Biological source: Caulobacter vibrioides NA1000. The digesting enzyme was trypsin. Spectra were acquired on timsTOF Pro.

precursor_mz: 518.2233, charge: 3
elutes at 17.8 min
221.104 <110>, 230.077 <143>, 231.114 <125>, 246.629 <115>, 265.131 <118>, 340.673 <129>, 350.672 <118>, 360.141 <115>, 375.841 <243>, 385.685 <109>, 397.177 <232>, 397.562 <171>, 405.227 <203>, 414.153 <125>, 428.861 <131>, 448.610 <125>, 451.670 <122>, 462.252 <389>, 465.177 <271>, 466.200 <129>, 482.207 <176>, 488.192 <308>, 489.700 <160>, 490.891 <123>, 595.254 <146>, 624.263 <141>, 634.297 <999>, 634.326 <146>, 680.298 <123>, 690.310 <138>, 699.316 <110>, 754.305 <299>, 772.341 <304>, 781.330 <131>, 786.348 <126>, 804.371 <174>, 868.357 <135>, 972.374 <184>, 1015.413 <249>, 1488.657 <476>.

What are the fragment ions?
{"y6": 634.297, "y4": 462.252, "b7": 772.341, "b7-H2O": 754.305, "y9": 1015.413, "y3": 405.227, "y8-CH4SO": 804.371, "internal-DGG": 230.077, "b12 2+": 624.263, "y8": 868.357, "y7": 781.330}

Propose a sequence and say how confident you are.
GEIHTM(+15.99)SM(+15.99)DGGVMR, probability 0.98